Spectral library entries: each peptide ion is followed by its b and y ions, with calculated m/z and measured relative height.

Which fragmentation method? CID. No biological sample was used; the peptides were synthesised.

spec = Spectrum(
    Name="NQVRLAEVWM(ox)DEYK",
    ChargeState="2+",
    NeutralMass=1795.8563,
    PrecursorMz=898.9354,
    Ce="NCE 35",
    ms2=[(310.176,35,"y2"),(342.177,4,"b3"),(406.225,2,"b7++"),(439.219,27,"y3"),(498.278,9,"b4"),(548.799,4,"b9++"),(554.246,23,"y4"),(558.239,1,"y8++"),(593.758,1,"y9++"),(611.362,10,"b5"),(622.316,3,"b10++"),(650.300,2,"y10++"),(679.830,4,"b11++"),(682.399,34,"b6"),(701.281,26,"y5"),(728.350,10,"y11++"),(744.351,18,"b12++"),(777.885,12,"y12++"),(811.442,94,"b7"),(825.883,29,"b13++"),(841.914,100,"y13++"),(887.360,47,"y6"),(910.510,88,"b8"),(986.429,39,"y7"),(1096.590,51,"b9"),(1115.471,14,"y8"),(1186.509,9,"y9"),(1243.625,23,"b10"),(1299.593,7,"y10"),(1358.652,58,"b11"),(1455.694,3,"y11"),(1487.695,54,"b12"),(1554.762,2,"y12"),(1650.758,16,"b13"),(1682.821,1,"y13")]
)

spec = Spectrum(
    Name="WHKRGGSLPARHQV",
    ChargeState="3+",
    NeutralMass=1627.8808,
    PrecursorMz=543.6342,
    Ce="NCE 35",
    ms2=[(246.145,4,"y2"),(324.146,30,"b2"),(354.201,38,"y6++"),(383.204,9,"y3"),(405.212,5,"b7++"),(410.743,10,"y7++"),(454.259,8,"y8++"),(461.754,61,"b8++"),(482.770,7,"y9++"),(511.281,100,"y10++"),(589.331,12,"y11++"),(608.342,3,"b4"),(653.379,72,"y12++"),(692.379,38,"b12++"),(707.395,71,"y6"),(721.908,11,"y13++"),(722.385,18,"b6"),(756.408,14,"b13++"),(809.417,4,"b7"),(820.479,3,"y7"),(907.511,2,"y8"),(922.501,24,"b8"),(1090.590,1,"b10")]
)

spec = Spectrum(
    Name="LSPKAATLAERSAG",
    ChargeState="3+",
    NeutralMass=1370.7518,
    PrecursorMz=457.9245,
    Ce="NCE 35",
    ms2=[(147.076,1,"y2"),(201.123,22,"b2"),(234.108,1,"y3"),(249.158,1,"b5++"),(260.130,1,"y5++"),(295.648,13,"y6++"),(298.176,1,"b3"),(335.200,2,"b7++"),(352.190,11,"y7++"),(390.210,5,"y4"),(391.742,45,"b8++"),(402.714,3,"y8++"),(426.271,2,"b4"),(427.261,35,"b9++"),(491.782,2,"b10++"),(497.308,1,"b5"),(519.252,28,"y5"),(537.799,1,"y11++"),(568.345,1,"b6"),(569.833,3,"b11++"),(586.325,100,"y12++"),(590.289,36,"y6"),(613.349,10,"b12++"),(629.841,6,"y13++"),(648.867,23,"b13++"),(669.393,10,"b7"),(703.373,4,"y7"),(782.477,10,"b8"),(804.421,1,"y8"),(853.514,1,"b9"),(946.495,1,"y10")]
)

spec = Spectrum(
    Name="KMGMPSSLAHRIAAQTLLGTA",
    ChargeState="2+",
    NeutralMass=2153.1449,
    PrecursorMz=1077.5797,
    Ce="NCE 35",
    ms2=[(317.164,1,"b3"),(361.208,1,"y4"),(448.205,3,"b4"),(474.292,4,"y5"),(545.257,4,"b5"),(575.340,5,"y6"),(626.362,4,"y12++"),(632.289,4,"b6"),(655.347,6,"b12++"),(690.866,5,"b13++"),(703.398,6,"y7"),(718.423,3,"y14++"),(719.321,5,"b7"),(726.384,8,"b14++"),(774.436,11,"y8"),(790.413,14,"b15++"),(805.455,5,"y16++"),(832.406,14,"b8"),(845.473,9,"y9"),(853.981,6,"y17++"),(897.479,57,"b17++"),(903.443,17,"b9"),(919.501,8,"y18++"),(954.021,74,"b18++"),(958.557,14,"y10"),(982.532,42,"b19++"),(1013.532,52,"y20++"),(1033.056,100,"b20++"),(1040.502,15,"b10"),(1114.658,11,"y11"),(1196.603,11,"b11"),(1251.717,14,"y12"),(1309.687,9,"b12"),(1322.754,15,"y13"),(1380.724,20,"b13"),(1435.838,3,"y14"),(1451.761,12,"b14"),(1522.870,6,"y15"),(1579.820,8,"b15"),(1609.902,4,"y16"),(1680.867,1,"b16"),(1706.955,21,"y17"),(1793.951,1,"b17"),(1837.995,2,"y18"),(1895.017,1,"y19"),(1907.035,1,"b18"),(1964.057,1,"b19")]
)

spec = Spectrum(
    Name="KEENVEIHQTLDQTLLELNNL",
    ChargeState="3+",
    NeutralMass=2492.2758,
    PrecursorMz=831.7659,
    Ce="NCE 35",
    ms2=[(246.145,1,"y2"),(251.119,1,"b4++"),(360.188,4,"y3"),(365.174,1,"b6++"),(387.187,1,"b3"),(421.716,1,"b7++"),(473.272,8,"y4"),(490.246,1,"b8++"),(501.230,1,"b4"),(554.275,2,"b9++"),(600.299,2,"b5"),(602.314,10,"y5"),(604.799,2,"b10++"),(661.341,9,"b11++"),(715.398,11,"y6"),(718.854,10,"b12++"),(729.341,3,"b6"),(782.884,38,"b13++"),(842.425,2,"b7"),(882.978,1,"y15++"),(889.950,65,"b15++"),(929.530,3,"y8"),(946.492,100,"b16++"),(947.499,29,"y16++"),(979.484,1,"b8"),(997.034,1,"y17++"),(1011.013,100,"b17++"),(1054.055,2,"y18++"),(1057.589,1,"y9"),(1067.555,61,"b18++"),(1107.543,1,"b9"),(1124.576,43,"b19++"),(1172.616,5,"y10"),(1181.598,24,"b20++"),(1208.591,1,"b10"),(1285.700,1,"y11"),(1321.675,1,"b11"),(1386.747,1,"y12"),(1436.702,1,"b12"),(1514.806,1,"y13"),(1564.760,1,"b13"),(1665.808,1,"b14"),(1764.949,1,"y15"),(1778.892,1,"b15"),(1893.992,1,"y16")]
)